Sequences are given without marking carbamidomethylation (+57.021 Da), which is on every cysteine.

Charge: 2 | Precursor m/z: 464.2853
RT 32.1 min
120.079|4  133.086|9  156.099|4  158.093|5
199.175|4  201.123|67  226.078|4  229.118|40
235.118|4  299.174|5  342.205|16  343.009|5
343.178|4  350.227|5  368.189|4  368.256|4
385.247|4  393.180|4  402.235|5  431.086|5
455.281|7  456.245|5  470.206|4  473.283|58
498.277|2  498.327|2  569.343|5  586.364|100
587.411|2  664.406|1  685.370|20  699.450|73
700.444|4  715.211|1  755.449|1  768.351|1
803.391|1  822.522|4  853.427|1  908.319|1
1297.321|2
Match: DLLLANLR
Chance of being right: 90%
Explained intensity: 76%
Source protein: Clathrin heavy chain (LOC101514746, A0A1S2XL88)
Residues: 683-690
Measured neutral mass: 926.556 Da
Ions assigned: y4 = 473.283, y5 = 586.364, y6 = 699.450, y6^2 = 350.227, b2 = 229.118, b3 = 342.205, b4 = 455.281, y1-17 = 158.093, y5-17 = 569.343, a2 = 201.123

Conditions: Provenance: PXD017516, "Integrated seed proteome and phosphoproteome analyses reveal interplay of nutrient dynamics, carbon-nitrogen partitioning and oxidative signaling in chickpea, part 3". Sample from Cicer arietinum. The sample: material: seed; extract: TiO2 phosphopeptide enrichment. Peptides were generated by digestion with trypsin. Instrument used: TripleTOF 6600.